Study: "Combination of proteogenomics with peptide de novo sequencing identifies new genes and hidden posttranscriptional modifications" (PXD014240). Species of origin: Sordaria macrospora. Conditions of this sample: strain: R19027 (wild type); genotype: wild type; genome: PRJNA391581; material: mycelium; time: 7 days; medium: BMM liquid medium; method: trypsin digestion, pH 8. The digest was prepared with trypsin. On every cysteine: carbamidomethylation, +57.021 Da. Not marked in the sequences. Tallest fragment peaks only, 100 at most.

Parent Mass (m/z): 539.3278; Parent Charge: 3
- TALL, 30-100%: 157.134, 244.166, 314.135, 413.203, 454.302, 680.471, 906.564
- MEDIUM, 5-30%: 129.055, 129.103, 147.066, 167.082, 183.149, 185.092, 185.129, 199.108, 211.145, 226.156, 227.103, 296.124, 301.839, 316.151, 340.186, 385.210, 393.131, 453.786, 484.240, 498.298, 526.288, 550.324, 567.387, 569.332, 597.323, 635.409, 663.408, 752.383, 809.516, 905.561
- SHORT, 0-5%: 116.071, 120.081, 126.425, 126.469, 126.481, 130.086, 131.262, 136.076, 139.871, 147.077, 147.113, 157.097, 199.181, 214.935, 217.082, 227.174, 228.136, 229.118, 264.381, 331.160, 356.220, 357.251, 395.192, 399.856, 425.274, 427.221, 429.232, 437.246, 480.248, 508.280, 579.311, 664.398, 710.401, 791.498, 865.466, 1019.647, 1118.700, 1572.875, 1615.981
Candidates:
1) ALPSEVIPELLPLPK - 0.99
Formula: C77H130N16O21 | Monoisotopic mass: 1614.9596 Da | Error: +1.2 ppm | Matched intensity: 82% | Bonds covered: 10 of 14 | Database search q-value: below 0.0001 | Protein's organism: Sordaria macrospora | Order not shown by the fragments: A1-L2, P3-V6
Explained peaks: 147.113 is y1, 244.166 is y2, 357.251 is y3, 454.302 is y4, 567.387 is y5, 680.471 is y6, 809.516 is y7, 906.564 is y8, 453.786 is y8^2, 1019.647 is y9, 185.129 is b2, 597.323 is b6, 710.401 is b7, 129.103 is y1-H2O, 130.086 is y1-NH3, 226.156 is y2-H2O, 791.498 is y7-H2O, 480.248 is b5-H2O, 579.311 is b6-H2O, 157.134 is a2, 569.332 is a6, 157.097 is PS-CO internal, 167.082 is PS-H2O internal, 183.149 is LP-CO internal, 185.092 is PS internal, 199.108 is PE-CO internal, 199.181 is LL-CO internal, 211.145 is LP internal, 217.082 is SE internal, 227.103 is PE internal, 227.174 is LL internal, 229.118 is EV internal, 296.124 is PSE-H2O internal, 314.135 is PSE internal, 316.151 is SEV internal, 340.186 is IPE internal, 356.220 is ELL internal, 413.203 is PSEV internal, 427.221 is LPSE internal, 429.232 is SEVI internal, 526.288 is PSEVI internal, 550.324 is PELLP internal, 663.408 is PELLPL internal